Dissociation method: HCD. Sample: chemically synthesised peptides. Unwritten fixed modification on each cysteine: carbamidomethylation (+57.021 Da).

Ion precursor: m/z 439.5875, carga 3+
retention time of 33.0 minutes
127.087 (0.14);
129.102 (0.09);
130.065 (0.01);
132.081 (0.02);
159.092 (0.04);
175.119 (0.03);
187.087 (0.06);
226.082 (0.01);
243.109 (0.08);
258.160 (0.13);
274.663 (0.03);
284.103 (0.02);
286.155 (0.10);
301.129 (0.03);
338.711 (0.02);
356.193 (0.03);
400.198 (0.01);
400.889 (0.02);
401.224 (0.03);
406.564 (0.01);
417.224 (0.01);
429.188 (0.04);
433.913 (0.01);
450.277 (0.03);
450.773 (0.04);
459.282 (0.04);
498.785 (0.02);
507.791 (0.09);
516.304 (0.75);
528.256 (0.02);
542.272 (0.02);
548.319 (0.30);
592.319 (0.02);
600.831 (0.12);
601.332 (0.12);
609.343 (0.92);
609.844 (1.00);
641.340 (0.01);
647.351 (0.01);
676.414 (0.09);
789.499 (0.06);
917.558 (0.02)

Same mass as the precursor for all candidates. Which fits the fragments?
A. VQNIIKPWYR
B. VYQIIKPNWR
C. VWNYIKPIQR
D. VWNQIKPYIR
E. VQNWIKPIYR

VWNQIKPYIR, choice D.

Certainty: 99%
Peak labels: 175.119: y1 | 548.319: y4 | 274.663: y4++ | 676.414: y5 | 338.711: y5++ | 789.499: y6 | 917.558: y7 | 459.282: y7++ | 516.304: y8++ | 609.343: y9++ | 406.564: y9+++ | 286.155: b2 | 400.198: b3 | 528.256: b4 | 641.340: b5 | 450.773: y7-NH3++ | 507.791: y8-NH3++ | 600.831: y9-NH3++ | 258.160: a2 | 433.913: parent-NH3+++ | 243.109: int(NQ) | 301.129: int(WN) | 356.193: int(NQI) | 429.188: int(WNQ) | 542.272: int(WNQI) | 159.092: imm(W) | 601.332: y9-NH3++ M+1 | 609.844: y9++ M+1